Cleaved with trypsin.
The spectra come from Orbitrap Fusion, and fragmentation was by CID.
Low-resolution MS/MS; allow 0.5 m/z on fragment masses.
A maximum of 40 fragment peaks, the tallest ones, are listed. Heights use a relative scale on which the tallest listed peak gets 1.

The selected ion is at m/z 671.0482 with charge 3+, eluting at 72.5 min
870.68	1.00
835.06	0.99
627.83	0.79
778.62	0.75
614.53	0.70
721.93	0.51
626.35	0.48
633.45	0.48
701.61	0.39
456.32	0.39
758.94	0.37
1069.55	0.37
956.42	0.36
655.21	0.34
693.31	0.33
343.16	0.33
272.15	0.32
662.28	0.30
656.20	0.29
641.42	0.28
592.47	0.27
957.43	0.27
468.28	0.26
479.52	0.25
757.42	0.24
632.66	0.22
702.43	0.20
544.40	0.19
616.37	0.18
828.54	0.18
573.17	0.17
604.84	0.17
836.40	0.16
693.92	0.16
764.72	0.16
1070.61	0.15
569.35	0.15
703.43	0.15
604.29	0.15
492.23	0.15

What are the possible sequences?
SADK(+229.16)APLAAEAMGIIAPR - firm, 99%

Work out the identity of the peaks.
272.15 y2 | 343.16 y3 | 456.32 y4 | 479.52 y9++ | 492.23 b8++ | 569.35 y5 | 592.47 b10++ | 626.35 y6 | 627.83 b11++ | 655.21 y13++ | 693.31 b12++ | 721.93 b13++ | 757.42 y7 | 778.62 b14++ | 828.54 y8 | 835.06 b15++ | 870.68 b16++

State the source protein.
Acetyl-coenzyme A carboxylase carboxyl transferase subunit alpha (accA, P0ABD6), residues 240 to 257.